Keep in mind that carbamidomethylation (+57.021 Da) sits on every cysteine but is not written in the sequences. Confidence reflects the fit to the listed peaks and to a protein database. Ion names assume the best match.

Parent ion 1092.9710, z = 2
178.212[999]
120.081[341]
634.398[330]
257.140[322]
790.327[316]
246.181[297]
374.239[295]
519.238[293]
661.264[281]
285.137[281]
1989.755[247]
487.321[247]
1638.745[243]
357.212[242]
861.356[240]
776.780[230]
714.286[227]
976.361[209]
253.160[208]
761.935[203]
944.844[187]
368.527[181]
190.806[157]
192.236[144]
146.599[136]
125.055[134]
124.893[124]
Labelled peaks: 246.181 y2 +VK; 374.239 y3 +Q; 487.321 y4 +L; 634.398 y5 +F; 1638.745 y14; 661.264 b5; 790.327 b6 +E; 861.356 b7 +A; 976.361 b8 +D; 357.212 y3-NH3; 257.140 internal FH-CO; 285.137 internal FH; 120.081 imm(F)
Peptide: FDFHNEADSDEEDFLQVK
Reliability: 99%
Modified residues: none
Molecular formula: C96H133N23O36
Monoisotopic mass: 2183.9284 Da
Error: -0.4 ppm
Bonds covered: 9 of 17
Protein match: ATP-dependent RNA helicase (LOC113500072, A0A7E5W7A4)
Protein positions: 554-571
Taxon: Trichoplusia ni
Precursor neutral mass: 2183.927 Da
Order not shown by the fragments: F1-H4, S9-D13, V17-K18

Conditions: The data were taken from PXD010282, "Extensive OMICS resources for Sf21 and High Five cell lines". Species listed for the study: Spodoptera frugiperda and Trichoplusia ni. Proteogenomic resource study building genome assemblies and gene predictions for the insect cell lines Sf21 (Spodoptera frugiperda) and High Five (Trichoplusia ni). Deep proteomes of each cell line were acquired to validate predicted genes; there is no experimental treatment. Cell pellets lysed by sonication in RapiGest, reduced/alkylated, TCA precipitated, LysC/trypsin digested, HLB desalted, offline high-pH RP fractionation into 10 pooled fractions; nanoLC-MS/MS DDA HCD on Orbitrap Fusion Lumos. Sample details: strain: High Five; material: cells; extract: tryptic peptides, high pH reversed-phase prefractionated; method: MaxQuant Andromeda peak list, HCD FTMS. The proteins underwent trypsin digestion. Multiply charged fragments may be listed at their singly charged m/z, since the data were charge-deconvoluted.